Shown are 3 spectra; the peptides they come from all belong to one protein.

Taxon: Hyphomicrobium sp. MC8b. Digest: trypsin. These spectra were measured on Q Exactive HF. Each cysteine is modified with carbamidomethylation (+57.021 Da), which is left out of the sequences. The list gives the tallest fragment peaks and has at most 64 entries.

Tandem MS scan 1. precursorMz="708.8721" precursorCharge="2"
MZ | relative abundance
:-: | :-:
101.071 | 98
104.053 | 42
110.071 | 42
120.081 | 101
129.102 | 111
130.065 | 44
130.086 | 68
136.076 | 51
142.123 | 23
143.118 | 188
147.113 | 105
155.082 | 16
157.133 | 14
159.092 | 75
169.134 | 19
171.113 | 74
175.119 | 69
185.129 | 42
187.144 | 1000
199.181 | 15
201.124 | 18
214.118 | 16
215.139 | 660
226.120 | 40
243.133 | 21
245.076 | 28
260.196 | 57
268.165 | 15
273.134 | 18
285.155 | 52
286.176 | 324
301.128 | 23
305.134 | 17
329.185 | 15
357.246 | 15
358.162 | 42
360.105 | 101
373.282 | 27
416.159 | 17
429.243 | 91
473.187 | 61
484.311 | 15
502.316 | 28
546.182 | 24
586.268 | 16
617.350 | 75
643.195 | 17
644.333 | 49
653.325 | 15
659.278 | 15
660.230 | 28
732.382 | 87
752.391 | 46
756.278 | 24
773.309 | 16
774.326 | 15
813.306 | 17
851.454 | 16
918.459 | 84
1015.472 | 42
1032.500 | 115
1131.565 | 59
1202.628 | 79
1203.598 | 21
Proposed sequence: TLAVNWDDELIK
Conf.: near certain
Assigned peaks: 187.144 = a2; 215.139 = b2; 286.176 = b3; 143.118 = int(AV-CO); 1032.500 = y8; 129.102 = y1-H2O; 147.113 = y1; 360.105 = int(DDE); 732.382 = y6; 918.459 = y7; 617.350 = y5; 159.092 = Imm-W; 171.113 = int(AV); 130.086 = y1-NH3; 473.187 = int(DDEL); 1131.565 = y9; 260.196 = y2; 285.155 = int(AVN); 185.129 = int(LA); 1015.472 = y8-NH3; 358.162 = int(DEL); 245.076 = int(DE); 373.282 = y3; 546.182 = int(WDDE); 301.128 = int(NW); 243.133 = int(EL); 273.134 = int(NW-CO); 416.159 = int(NWD); 214.118 = int(VN); 484.311 = y4-H2O; 268.165 = b3-H2O; 157.133 = int(LA-CO)

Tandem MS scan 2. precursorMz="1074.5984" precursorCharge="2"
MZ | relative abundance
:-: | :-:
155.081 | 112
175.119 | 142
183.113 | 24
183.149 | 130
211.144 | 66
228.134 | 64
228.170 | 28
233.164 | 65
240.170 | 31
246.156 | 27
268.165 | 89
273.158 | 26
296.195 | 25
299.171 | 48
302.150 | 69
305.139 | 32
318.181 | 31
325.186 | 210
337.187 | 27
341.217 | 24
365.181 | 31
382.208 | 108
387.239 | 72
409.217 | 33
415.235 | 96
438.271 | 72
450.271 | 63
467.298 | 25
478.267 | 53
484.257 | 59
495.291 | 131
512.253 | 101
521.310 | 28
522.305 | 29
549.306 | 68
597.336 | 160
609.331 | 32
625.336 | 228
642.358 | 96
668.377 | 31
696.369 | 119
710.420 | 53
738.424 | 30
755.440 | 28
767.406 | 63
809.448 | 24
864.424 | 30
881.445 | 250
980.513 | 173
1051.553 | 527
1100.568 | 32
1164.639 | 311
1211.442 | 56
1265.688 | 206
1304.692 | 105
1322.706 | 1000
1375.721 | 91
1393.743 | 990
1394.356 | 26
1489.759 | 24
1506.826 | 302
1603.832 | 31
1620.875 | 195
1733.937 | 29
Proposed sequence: IFGPLNLAGTIAVNASSLYAR
Conf.: near certain
Assigned peaks: 1322.706 = y13; 1393.743 = y14; 1051.553 = y10; 1164.639 = y11; 1506.826 = y15; 881.445 = y8; 625.336 = b6-NH3; 325.186 = int(PLN); 1265.688 = y12; 1620.875 = y16; 980.513 = y9; 175.119 = y1; 183.149 = int(PL-CO); 696.369 = y6; 155.081 = int(GP); 382.208 = int(GPLN); 1304.692 = y13-H2O; 642.358 = b6; 415.235 = b4; 1375.721 = y14-H2O; 268.165 = int(GPL); 387.239 = a4; 438.271 = int(PLNL); 302.150 = int(FGP); 211.144 = int(PL); 233.164 = a2; 228.134 = int(LN); 767.406 = y7; 299.171 = int(NLA); 409.217 = y3; 609.331 = y5; 1603.832 = y16-NH3; 318.181 = b3; 738.424 = b7-NH3; 864.424 = y8-NH3; 1733.937 = y17; 522.305 = y4; 755.440 = b7; 246.156 = y2; 341.217 = int(LNL); 809.448 = b8-NH3

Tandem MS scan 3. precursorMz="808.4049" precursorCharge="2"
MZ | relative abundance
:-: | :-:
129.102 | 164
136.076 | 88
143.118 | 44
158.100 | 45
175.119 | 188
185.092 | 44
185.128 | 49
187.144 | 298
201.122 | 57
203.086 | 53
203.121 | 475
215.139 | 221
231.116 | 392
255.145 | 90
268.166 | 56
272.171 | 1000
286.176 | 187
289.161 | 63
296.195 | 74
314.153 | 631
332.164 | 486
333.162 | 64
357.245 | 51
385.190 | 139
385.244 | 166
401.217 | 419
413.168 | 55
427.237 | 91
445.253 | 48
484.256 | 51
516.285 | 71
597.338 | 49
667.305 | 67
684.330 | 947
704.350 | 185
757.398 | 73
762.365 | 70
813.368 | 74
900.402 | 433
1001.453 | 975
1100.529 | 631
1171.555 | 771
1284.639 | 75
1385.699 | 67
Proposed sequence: MVTIAVTSEPADEPR
Conf.: near certain
Assigned peaks: 272.171 = y2; 1001.453 = y9; 684.330 = y6; 1171.555 = y11; 314.153 = b3-H2O; 1100.529 = y10; 332.164 = b3; 203.121 = a2; 900.402 = y8; 401.217 = y3; 231.116 = b2; 187.144 = int(TI-CO); 215.139 = int(TI); 175.119 = y1; 286.176 = int(TIA); 385.244 = int(VTIA); 427.237 = b4-H2O; 255.145 = y2-NH3; 1284.639 = y12; 813.368 = y7; 516.285 = b5; 667.305 = y6-NH3; 1385.699 = y13; 201.122 = int(VT); 268.166 = int(TIA-H2O); 413.168 = int(EPAD); 185.128 = int(IA); 597.338 = b6-H2O; 445.253 = b4

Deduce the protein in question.
NAD(P) transhydrogenase subunit alpha part 1 (SAMN04488557_0613, A0A1I7MWR2, Hyphomicrobium facile).

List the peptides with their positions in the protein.
MVTIAVTSEPADEPR (1-15), IFGPLNLAGTIAVNASSLYAR (312-332), TLAVNWDDELIK (348-359).

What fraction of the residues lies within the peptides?
They account for 48 of the protein's 379 residues (13%).